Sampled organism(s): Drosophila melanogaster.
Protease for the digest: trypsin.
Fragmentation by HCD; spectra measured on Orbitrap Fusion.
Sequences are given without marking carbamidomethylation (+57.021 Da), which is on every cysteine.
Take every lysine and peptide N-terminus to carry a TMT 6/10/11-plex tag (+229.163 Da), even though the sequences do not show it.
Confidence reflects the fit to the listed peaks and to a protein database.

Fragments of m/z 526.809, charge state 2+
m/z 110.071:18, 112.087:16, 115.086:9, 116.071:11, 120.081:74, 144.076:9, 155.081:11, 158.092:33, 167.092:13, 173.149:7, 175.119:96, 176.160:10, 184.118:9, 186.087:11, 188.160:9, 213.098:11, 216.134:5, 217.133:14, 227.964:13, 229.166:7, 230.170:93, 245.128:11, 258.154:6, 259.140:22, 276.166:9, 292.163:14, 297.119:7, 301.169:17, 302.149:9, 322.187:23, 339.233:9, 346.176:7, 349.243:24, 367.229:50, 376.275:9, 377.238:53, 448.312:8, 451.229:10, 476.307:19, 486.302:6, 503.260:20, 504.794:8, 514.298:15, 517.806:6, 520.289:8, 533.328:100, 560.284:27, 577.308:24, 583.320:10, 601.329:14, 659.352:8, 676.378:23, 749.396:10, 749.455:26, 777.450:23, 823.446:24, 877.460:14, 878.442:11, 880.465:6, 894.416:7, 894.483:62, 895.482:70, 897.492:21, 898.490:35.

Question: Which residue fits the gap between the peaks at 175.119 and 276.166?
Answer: Difference 101.047, in line with threonine (T) (residue mass 101.048).

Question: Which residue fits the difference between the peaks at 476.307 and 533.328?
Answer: The separation is 57.021, consistent with glycine (G) at residue mass 57.021.

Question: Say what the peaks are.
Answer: 175.119 is y1+ +R | 276.166 is y2+ +T | 520.289 is y4+ +PF | 577.308 is y5+ +G | 676.378 is y6+ +V | 377.238 is b1+ +F | 476.307 is b2+ +V | 533.328 is b3+ +G | 777.450 is b5+ +PF | 158.092 is y1-NH3+ | 258.154 is y2-H2O+ | 259.140 is y2-NH3+ | 503.260 is y4-NH3+ | 560.284 is y5-NH3+ | 659.352 is y6-NH3+ | 349.243 is a1+ | 448.312 is a2+ | 749.455 is a5+ | 517.806 is precursor-H2O++ | 155.081 is internal GP | 217.133 is internal PF-CO | 245.128 is internal PF | 302.149 is internal GPF | 346.176 is internal PFT | 112.087 is imm R-NH3 | 120.081 is imm F | 230.170 is cleaved tag

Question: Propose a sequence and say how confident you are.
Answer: FVGPFTR, fairly high

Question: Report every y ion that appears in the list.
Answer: y1, y2, y4, y5 and y6.

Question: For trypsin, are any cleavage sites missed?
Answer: Count: 0.

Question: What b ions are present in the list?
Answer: b1, b2, b3 and b5.